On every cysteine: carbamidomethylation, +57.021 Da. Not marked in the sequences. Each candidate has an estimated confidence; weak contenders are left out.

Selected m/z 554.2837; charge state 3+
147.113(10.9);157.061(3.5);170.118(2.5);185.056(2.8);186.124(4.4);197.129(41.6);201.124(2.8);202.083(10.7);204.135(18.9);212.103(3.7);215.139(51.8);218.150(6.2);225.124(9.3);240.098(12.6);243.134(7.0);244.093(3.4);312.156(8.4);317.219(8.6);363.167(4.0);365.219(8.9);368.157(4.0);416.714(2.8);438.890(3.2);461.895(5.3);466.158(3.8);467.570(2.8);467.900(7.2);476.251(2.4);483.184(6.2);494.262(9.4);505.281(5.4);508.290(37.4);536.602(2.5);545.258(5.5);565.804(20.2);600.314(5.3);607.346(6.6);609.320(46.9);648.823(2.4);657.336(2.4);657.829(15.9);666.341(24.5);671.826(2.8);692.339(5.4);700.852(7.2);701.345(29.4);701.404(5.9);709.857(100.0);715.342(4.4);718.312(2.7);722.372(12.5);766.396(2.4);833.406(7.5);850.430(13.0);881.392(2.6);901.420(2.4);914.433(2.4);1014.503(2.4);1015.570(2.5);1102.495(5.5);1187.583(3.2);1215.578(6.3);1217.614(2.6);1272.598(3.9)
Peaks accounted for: 147.113: y1, 204.135: y2, 317.219: y3, 505.281: y5, 701.404: y7, 1015.570: y10, 508.290: y10++, 565.804: y11++, 609.320: y12++, 666.341: y13++, 709.857: y14++, 766.396: y15++, 243.134: b2, 186.124: y2-H2O, 600.314: y12-H2O++, 657.336: y13-H2O++, 657.829: y13-NH3++, 700.852: y14-H2O++, 701.345: y14-NH3++, 225.124: b2-H2O, 312.156: b3-H2O, 215.139: a2, 197.129: internal PV, 201.124: internal IS, 202.083: internal SN
Hits: {"EISNSDGTRPVGMLGK": "99%"}
Molecular formula: C68H117N21O25S | Mass error: +2.6 ppm | Explained intensity: 72% | Bond coverage: 11 of 15 | Taxon: Cricetulus griseus

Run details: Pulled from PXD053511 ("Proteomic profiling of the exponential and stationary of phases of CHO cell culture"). Sampled organism(s): Cricetulus griseus. Experimental condition: strain: CHO-K1GS (non-antibody producing); material: cell pellet; medium: CD FortiCHO with 4 mM L-glutamine; treatment: cycloheximide before harvest; dose: 100 µg/ml for 5 min; time: 96 h (exponential phase). Proteolytic enzyme: trypsin. Which instrument and fragmentation? Orbitrap Eclipse and HCD.